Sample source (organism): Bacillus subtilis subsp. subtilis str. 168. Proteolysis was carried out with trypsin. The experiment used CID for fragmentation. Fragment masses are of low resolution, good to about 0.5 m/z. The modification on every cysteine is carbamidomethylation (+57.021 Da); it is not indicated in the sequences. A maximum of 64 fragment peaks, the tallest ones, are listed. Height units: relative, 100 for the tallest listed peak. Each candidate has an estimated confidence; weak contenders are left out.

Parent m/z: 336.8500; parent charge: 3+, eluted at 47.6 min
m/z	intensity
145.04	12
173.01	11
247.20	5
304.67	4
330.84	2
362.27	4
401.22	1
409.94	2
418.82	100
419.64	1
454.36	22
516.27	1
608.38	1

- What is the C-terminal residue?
  Lysine [K].

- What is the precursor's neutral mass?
  Evaluating 3 × (m/z − 1.00728) gives 1007.528 Da.

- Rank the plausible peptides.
  TALDDAFKK
Confidence: 99%

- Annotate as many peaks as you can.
  145.04 a2
173.01 b2
247.20 y4²⁺
304.67 y5²⁺
330.84 parent-H2O³⁺
362.27 y6²⁺
401.22 b4
418.82 y7²⁺
454.36 y8²⁺
516.27 b5
608.38 y5